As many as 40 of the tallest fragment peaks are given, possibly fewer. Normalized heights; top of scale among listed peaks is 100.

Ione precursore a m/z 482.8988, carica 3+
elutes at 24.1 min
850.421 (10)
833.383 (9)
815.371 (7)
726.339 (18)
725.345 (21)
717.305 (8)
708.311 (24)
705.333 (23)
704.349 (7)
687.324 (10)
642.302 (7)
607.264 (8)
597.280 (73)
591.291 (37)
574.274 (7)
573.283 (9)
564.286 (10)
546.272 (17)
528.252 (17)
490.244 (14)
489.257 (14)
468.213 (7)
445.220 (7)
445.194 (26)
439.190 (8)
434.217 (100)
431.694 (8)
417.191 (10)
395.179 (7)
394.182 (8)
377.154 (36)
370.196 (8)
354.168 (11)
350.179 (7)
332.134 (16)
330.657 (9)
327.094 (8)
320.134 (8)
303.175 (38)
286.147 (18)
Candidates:
1. QAH[+57.0215]LTNQYMQR - low
2. [+57.0215]-QAHLTNQYMQR - very low
Positional isomers that this scan does not fully resolve.
Observed mass: 1445.675 Da
Annotation (first sequence): 286.147 = y2-NH3; 303.175 = y2; 377.154 = b3-NH3; 394.182 = b3; 417.191 = y3-NH3; 434.217 = y3; 489.257 = b4-H2O; 490.244 = b4-NH3; 591.291 = b5-NH3; 597.280 = y4; 704.349 = b6-H2O; 705.333 = b6-NH3; 708.311 = y5-NH3; 725.345 = y5; 833.383 = b7-NH3; 850.421 = b7

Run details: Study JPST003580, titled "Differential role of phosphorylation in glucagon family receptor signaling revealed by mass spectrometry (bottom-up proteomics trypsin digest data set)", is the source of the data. Origin (species): Homo sapiens. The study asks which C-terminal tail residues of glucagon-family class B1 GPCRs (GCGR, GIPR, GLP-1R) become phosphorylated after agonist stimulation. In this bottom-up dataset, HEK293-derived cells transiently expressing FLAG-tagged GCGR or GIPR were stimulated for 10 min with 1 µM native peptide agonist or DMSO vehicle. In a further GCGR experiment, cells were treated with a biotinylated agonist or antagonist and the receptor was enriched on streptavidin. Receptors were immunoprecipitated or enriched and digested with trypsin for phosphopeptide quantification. Sample conditions: strain: FreeStyle 293-F; material: cells; treatment: biotinylated GCGR agonist; dose: 1 µM; time: 10 min. Protease used: trypsin.